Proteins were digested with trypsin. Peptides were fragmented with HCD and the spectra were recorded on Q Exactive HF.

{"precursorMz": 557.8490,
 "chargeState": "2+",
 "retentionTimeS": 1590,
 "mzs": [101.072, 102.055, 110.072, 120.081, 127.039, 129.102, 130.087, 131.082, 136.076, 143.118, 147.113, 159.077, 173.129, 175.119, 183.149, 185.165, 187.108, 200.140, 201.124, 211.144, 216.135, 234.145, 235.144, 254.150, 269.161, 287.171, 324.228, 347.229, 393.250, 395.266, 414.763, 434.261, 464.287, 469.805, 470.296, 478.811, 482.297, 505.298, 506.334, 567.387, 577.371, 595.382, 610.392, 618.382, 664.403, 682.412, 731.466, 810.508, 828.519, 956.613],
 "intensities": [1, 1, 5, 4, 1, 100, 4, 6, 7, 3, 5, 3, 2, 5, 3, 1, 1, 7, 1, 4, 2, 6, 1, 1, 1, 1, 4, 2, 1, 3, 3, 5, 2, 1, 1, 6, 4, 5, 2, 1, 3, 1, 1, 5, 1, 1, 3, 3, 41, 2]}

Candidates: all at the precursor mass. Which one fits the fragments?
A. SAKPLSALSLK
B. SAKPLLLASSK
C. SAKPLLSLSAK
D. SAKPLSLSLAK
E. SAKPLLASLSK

E

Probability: 99%
Peak identities:
147.113,y(1)
234.145,y(2)
347.229,y(3)
434.261,y(4)
505.298,y(5)
618.382,y(6)
731.466,y(7)
828.519,y(8)
414.763,y(8) 2+
956.613,y(9)
478.811,y(9) 2+
159.077,b(2)
287.171,b(3)
610.392,b(6)
129.102,y(1)-H2O
130.087,y(1)-NH3
216.135,y(2)-H2O
810.508,y(8)-H2O
469.805,y(9)-H2O 2+
470.296,y(9)-NH3 2+
269.161,b(3)-H2O
664.403,b(7)-NH3
131.082,a(2)
324.228,int. PLL
395.266,int. PLLA
482.297,int. PLLAS
595.382,int. PLLASL